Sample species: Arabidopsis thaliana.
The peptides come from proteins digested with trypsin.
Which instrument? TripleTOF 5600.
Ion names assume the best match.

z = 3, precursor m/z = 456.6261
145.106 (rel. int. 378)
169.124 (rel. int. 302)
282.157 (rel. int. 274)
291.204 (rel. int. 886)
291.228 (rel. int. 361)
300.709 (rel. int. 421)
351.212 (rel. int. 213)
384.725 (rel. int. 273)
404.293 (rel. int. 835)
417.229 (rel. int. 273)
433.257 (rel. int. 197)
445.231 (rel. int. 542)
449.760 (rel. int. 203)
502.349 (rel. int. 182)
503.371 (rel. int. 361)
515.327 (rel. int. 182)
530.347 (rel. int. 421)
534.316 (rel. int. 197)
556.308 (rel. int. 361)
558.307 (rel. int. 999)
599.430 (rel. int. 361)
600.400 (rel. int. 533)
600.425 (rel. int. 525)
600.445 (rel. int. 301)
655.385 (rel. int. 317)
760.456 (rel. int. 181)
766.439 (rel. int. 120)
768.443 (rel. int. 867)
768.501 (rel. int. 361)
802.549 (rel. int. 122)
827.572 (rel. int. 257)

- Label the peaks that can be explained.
  558.307 b3; 768.443 b5; 404.293 y2; 445.231 b2; 600.425 y4; 300.709 y4++; 145.106 cleaved tag; 503.371 y3; 384.725 b5++; 417.229 a2; 433.257 b6++

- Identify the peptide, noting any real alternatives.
  (itraq4)-HYLPLPVIK(itraq4)
P(correct): 0.98
Alternative assignments: none

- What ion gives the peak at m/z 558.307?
  It is b3 at m/z 558.307: the first 3 residues (HYL), charge 1+.

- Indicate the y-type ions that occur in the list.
  y2, y3 and y4.

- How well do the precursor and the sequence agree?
  Since the calculated m/z is 456.6266, the error works out to -1.1 ppm.

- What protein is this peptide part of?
  Beta-hexosaminidase 3 (HEXO3, Q8L7S6), residues 194 to 202 (other genes whose proteins hold it: 3).